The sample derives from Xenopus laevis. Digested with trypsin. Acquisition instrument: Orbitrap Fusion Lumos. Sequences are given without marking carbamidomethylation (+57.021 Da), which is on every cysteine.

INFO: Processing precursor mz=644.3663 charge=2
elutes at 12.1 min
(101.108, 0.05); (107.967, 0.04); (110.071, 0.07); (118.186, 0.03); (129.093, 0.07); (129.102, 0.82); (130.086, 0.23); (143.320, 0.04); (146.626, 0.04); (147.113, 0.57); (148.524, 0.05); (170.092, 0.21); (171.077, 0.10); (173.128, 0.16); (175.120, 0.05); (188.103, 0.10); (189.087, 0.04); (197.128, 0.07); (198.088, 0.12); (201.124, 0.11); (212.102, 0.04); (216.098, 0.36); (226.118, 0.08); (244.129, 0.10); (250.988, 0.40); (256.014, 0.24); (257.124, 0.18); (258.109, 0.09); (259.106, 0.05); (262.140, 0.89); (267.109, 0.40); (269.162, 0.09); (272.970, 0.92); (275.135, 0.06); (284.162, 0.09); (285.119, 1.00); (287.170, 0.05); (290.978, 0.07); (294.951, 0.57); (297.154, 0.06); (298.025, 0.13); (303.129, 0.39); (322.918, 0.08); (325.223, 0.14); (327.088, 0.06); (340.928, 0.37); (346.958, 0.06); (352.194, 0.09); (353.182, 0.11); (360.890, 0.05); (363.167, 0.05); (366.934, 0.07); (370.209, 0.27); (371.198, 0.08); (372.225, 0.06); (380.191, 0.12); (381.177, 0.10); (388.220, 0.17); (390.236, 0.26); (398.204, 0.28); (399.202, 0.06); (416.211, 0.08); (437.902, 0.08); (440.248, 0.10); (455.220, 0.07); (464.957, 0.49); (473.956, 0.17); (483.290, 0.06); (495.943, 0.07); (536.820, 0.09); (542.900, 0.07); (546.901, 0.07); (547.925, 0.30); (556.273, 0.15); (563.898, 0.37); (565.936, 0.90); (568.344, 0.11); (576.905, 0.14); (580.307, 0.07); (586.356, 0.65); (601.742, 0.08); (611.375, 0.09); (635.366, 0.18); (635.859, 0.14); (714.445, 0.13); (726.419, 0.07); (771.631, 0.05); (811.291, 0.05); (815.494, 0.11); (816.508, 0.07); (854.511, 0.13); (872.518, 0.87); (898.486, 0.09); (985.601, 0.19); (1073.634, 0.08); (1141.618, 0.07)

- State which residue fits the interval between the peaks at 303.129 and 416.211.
  Observed 113.082, residue mass 113.084, matched to leucine or isoleucine (L/I).

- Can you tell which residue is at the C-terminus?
  Lysine [K].

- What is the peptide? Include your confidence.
  1) GGTSIGTKPVKDK (confidence 0.99)

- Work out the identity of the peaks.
  147.113 is y1+ | 262.140 is y2+ | 390.236 is y3+ | 586.356 is y5+ | 714.445 is y6+ | 815.494 is y7+ | 872.518 is y8+ | 985.601 is y9+ | 536.820 is y10++ | 216.098 is b3+ | 303.129 is b4+ | 416.211 is b5+ | 898.486 is b10+ | 1141.618 is b12+ | 129.102 is y1-H2O+ | 130.086 is y1-NH3+ | 244.129 is y2-H2O+ | 372.225 is y3-H2O+ | 568.344 is y5-H2O+ | 854.511 is y8-H2O+ | 198.088 is b3-H2O+ | 285.119 is b4-H2O+ | 398.204 is b5-H2O+ | 455.220 is b6-H2O+ | 556.273 is b7-H2O+ | 188.103 is a3+ | 275.135 is a4+ | 388.220 is a5+ | 635.366 is p-H2O++ | 635.859 is p-NH3++ | 171.077 is internal TS-H2O | 173.128 is internal SI-CO | 189.087 is internal TS | 197.128 is internal PV | 201.124 is internal SI | 269.162 is internal GTK-H2O | 287.170 is internal GTK | 325.223 is internal KPV | 440.248 is internal PVKD | 101.108 is K immonium

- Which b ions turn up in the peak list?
  b3, b4, b5, b10 and b12.

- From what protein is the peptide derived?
  Replication factor C subunit 4 (rfc4.L, Q76LD2), residues 7 to 19.

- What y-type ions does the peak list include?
  y1, y2, y3, y5, y6, y7, y8, y9 and y10.

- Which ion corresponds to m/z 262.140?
  The signal at m/z 262.140 is annotated y2+: the last 2 residues (DK), charge 1+.